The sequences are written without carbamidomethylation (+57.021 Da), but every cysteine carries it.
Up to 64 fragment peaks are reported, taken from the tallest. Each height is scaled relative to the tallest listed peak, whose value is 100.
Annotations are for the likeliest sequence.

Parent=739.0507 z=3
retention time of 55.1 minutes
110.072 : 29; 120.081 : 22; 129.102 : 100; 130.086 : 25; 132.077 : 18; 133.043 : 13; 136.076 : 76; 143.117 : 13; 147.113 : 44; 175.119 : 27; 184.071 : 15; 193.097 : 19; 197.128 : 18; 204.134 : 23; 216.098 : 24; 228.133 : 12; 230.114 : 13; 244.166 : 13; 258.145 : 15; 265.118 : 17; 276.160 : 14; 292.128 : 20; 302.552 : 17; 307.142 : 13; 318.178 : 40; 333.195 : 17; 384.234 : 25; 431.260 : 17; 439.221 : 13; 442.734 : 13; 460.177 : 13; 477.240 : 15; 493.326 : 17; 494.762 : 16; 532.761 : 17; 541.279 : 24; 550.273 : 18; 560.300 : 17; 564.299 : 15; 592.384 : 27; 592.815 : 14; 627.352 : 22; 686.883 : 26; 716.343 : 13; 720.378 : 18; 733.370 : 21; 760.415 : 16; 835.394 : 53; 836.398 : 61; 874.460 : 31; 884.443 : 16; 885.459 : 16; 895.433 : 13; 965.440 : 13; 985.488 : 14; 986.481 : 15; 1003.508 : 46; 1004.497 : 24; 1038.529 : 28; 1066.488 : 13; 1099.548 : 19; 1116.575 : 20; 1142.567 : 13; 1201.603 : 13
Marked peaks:
y1 +K	147.113
y2 +G	204.134
y3 +N	318.178
y4 +I	431.260
y5 +E	560.300
y7 +SL	760.415
y8 +N	874.460
y9 +E	1003.508
y10 +I	1116.575
b3 +RQV	384.234
b5 +KD	627.352
b7 +EQ	884.443
b7^2	442.734
b9 +SQ	1099.548
b9^2	550.273
y1-H2O	129.102
y1-NH3	130.086
y9-H2O	985.488
y9-NH3	986.481
b8-H2O^2	477.240
b9-H2O^2	541.279
precursor-NH3^3	733.370
Candidates:
- RQVKDEQSQIENSLEINGK, high
Theoretical neutral mass: 2214.1240 Da
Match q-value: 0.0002
Source protein: Apolipophorin (GEV33_014302, A0A8J6LD42)
Taxon: Tenebrio molitor
Observed mass: 2214.130 Da

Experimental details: The material is from Tenebrio molitor. Recorded for this sample: material: ovary; time: 1 days post-eclosion. Proteins were digested with trypsin. Spectra were acquired by HCD fragmentation; the instrument was Q Exactive HF.